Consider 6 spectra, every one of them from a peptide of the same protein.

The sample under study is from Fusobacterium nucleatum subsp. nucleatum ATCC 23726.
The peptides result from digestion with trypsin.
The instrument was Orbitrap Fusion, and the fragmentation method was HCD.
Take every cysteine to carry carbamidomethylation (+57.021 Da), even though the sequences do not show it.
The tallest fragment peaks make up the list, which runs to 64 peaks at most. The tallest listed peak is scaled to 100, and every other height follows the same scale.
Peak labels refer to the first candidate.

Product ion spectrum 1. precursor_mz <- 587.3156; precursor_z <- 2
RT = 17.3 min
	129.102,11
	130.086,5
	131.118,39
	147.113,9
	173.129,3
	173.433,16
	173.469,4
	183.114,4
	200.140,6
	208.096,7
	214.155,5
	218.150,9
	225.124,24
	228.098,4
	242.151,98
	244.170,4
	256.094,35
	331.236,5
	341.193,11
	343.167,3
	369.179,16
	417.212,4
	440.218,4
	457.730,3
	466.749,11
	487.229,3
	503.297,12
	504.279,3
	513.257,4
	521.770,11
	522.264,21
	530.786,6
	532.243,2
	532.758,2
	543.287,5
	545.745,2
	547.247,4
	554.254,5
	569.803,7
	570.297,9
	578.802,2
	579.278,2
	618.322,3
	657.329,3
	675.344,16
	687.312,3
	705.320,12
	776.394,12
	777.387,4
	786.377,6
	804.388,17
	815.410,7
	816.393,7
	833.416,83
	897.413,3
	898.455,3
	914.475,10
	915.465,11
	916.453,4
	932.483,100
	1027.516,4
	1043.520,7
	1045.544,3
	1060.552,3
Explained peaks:
y1 +K: 147.113
y4 +RAE: 503.297
y5 +D: 618.322
y6 +G: 675.344
y7 +T: 776.394
y8 +G: 833.416
y8 2+: 417.212
y9 +V: 932.483
y9 2+: 466.749
y10 +Q: 1060.552
b2 +LQ: 242.151
b10: 1027.516
y1-H2O: 129.102
y1-NH3: 130.086
y6-H2O: 657.329
y8-H2O: 815.410
y8-NH3: 816.393
y9-H2O: 914.475
y9-NH3: 915.465
y10-NH3: 1043.520
y10-H2O 2+: 521.770
y10-NH3 2+: 522.264
b2-NH3: 225.124
a2: 214.155
p-NH3 2+: 578.802
What it could be:
1. LQVGTGDRAEK (high)

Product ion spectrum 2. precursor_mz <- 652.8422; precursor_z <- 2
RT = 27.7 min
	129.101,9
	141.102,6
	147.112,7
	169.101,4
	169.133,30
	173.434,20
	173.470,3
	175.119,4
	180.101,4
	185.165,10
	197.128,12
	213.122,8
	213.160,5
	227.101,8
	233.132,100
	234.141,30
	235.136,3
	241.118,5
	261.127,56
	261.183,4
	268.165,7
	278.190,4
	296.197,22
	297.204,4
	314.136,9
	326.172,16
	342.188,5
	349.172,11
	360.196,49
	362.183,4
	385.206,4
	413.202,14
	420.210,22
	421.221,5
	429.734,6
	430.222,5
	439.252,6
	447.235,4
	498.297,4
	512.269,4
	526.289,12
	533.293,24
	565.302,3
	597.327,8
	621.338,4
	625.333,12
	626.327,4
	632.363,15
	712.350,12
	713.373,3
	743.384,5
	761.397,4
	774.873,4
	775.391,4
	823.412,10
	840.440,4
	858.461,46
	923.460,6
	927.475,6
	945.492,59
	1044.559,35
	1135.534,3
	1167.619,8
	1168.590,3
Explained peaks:
y1 +K: 147.112
y3 +DS: 349.172
y4 +A: 420.210
y5 +L: 533.293
y6 +V: 632.363
y7 +E: 761.397
y8 +P: 858.461
y8 2+: 429.734
y9 +S: 945.492
y10 +V: 1044.559
b2 +M[Oxidation]L: 261.127
b3 +V: 360.196
y1-H2O: 129.101
y8-H2O: 840.440
y8-NH3 2+: 421.221
y9-H2O: 927.475
b2-CH4SO: 197.128
b3-CH4SO: 296.197
b3-H2O: 342.188
a2: 233.132
LV-CO internal: 185.165
LV internal: 213.160
PE internal: 227.101
SPE internal: 314.136
PEV internal: 326.172
VSPE internal: 413.202
What it could be:
1. M[Oxidation]LVSPEVLADSK (high)

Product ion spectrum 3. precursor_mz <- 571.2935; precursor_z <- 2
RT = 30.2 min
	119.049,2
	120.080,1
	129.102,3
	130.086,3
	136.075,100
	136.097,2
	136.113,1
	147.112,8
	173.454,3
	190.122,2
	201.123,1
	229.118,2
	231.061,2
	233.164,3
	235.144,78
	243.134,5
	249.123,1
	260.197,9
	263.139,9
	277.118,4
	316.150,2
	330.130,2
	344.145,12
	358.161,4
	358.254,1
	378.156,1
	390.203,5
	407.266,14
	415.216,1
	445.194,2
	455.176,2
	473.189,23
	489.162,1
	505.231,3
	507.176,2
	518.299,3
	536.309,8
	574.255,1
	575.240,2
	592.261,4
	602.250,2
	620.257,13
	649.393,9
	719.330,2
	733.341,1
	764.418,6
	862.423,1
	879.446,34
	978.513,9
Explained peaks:
y1 +K: 147.112
y2 +I: 260.197
y3 +F: 407.266
y4 +E: 536.309
y5 +I: 649.393
y6 +D: 764.418
y7 +D: 879.446
y8 +V: 978.513
b2 +YV: 263.139
y1-H2O: 129.102
y1-NH3: 130.086
y4-H2O: 518.299
y7-NH3: 862.423
a2: 235.144
DI-CO internal: 201.123
DI internal: 229.118
DD internal: 231.061
IE internal: 243.134
EF-CO internal: 249.123
EF internal: 277.118
VDD internal: 330.130
DDI internal: 344.145
DIE internal: 358.161
IEF internal: 390.203
DDIE internal: 473.189
DIEF internal: 505.231
immonium F: 120.080
immonium Y: 136.075
What it could be:
1. YVDDIEFIK (high)

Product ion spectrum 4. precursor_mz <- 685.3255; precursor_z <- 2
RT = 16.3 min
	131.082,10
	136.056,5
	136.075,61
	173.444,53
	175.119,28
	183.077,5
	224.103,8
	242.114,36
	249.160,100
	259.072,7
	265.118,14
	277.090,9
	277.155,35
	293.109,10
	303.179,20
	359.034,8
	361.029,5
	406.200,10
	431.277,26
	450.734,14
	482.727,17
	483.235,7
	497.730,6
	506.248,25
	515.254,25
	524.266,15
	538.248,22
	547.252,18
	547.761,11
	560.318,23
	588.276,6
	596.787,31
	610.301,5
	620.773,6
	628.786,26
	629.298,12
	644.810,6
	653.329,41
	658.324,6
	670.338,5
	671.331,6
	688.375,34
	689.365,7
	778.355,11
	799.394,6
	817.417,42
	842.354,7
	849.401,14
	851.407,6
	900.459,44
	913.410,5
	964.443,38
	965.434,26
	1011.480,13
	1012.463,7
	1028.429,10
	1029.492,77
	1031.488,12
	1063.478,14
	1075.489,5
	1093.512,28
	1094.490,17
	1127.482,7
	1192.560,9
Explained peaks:
y1 +R: 175.119
y2 +Q: 303.179
y3 +K: 431.277
y4 +E: 560.318
y5 +Q: 688.375
y6 +E: 817.417
y7 +M[Oxidation]: 964.443
y7 2+: 482.727
y8 +E: 1093.512
y8 2+: 547.252
y9 2+ +Y: 628.786
b2 +LY: 277.155
b3 +E: 406.200
y6-H2O: 799.394
y7-CH4SO: 900.459
y7-CH4SO 2+: 450.734
y8-CH4SO: 1029.492
y8-H2O: 1075.489
y8-CH4SO 2+: 515.254
y8-H2O 2+: 538.248
y9-CH4SO: 1192.560
y9-CH4SO 2+: 596.787
a2: 249.160
p-CH4SO 2+: 653.329
immonium Y: 136.075
What it could be:
1. LYEM[Oxidation]EQEKQR (high)

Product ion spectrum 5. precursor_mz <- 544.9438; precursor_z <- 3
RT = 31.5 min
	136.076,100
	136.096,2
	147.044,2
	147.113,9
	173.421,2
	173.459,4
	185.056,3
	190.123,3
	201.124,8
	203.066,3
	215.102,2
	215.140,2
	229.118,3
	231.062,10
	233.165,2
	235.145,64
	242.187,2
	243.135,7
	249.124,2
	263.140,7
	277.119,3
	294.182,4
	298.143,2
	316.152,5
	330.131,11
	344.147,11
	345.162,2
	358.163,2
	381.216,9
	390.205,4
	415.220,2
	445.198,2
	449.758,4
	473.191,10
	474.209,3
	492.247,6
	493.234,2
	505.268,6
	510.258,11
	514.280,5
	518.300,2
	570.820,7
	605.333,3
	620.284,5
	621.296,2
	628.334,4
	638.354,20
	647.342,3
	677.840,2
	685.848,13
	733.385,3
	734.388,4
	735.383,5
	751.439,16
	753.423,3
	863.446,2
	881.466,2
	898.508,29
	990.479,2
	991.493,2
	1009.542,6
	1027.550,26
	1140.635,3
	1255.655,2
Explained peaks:
y1 +K: 147.113
y2 +F: 294.182
y3 +S: 381.216
y4 +E: 510.258
y5 +K: 638.354
y6 +I: 751.439
y7 +F: 898.508
y7 2+: 449.758
y8 +E: 1027.550
y8 2+: 514.280
y9 +I: 1140.635
y9 2+: 570.820
y10 +D: 1255.655
y10 2+: 628.334
y11 2+ +D: 685.848
y12 2+ +V: 735.383
b2 +YV: 263.140
y4-H2O: 492.247
y4-NH3: 493.234
y8-H2O: 1009.542
y8-H2O 2+: 505.268
a2: 235.145
DI-CO internal: 201.124
DD-CO internal: 203.066
VD internal: 215.102
IE-CO internal: 215.140
DI internal: 229.118
DD internal: 231.062
IK internal: 242.187
IE internal: 243.135
EF-CO internal: 249.124
EF internal: 277.119
VDD internal: 330.131
DDI internal: 344.147
DIE internal: 358.163
IEF internal: 390.205
DDIE internal: 473.191
EFIK internal: 518.300
immonium Y: 136.076
What it could be:
1. YVDDIEFIKESFK (high)

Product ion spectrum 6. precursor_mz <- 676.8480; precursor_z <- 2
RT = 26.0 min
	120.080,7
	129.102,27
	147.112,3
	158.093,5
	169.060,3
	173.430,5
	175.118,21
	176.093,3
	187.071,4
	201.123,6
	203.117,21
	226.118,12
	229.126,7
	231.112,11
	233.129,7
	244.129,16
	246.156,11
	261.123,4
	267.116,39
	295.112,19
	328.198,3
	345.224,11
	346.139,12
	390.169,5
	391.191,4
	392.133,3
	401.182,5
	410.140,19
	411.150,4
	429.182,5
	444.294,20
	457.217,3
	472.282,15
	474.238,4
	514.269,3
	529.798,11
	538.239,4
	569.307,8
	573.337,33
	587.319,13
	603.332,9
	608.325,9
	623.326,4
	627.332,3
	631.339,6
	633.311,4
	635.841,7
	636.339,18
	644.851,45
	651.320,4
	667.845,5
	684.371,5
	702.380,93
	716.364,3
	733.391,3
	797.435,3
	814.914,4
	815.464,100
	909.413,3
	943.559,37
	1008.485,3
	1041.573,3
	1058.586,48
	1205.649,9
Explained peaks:
y1 +R: 175.118
y2 +A: 246.156
y3 +V: 345.224
y4 +V: 444.294
y5 +E: 573.337
y6 +E: 702.380
y7 +L: 815.464
y8 +K: 943.559
y8 2+: 472.282
y9 +D: 1058.586
y9 2+: 529.798
y10 +F: 1205.649
y10 2+: 603.332
b2 +M[Oxidation]F: 295.112
b3 +D: 410.140
b4 +K: 538.239
b5 +L: 651.320
b7 +EE: 909.413
y1-NH3: 158.093
y3-NH3: 328.198
y6-H2O: 684.371
b2-CH4SO: 231.112
b3-CH4SO: 346.139
b3-H2O: 392.133
b4-CH4SO: 474.238
b5-CH4SO: 587.319
b5-H2O: 633.311
b6-CH4SO: 716.364
a2: 267.116
a5: 623.326
p-CH4SO 2+: 644.851
p-H2O 2+: 667.845
DK internal: 244.129
immonium F: 120.080
What it could be:
1. M[Oxidation]FDKLEEVVAR (high)

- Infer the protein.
  Peptide chain release factor 1 (prfA, Q8R5W0).

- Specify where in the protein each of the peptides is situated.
  MFDKLEEVVAR (9-19), MLVSPEVLADSK (26-37), YVDDIEFIK (62-70), YVDDIEFIKESFK (62-74), LYEMEQEKQR (285-294), LQVGTGDRAEK (303-313).

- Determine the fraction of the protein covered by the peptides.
  The coverage comes to 57 of 365 residues, or 16%.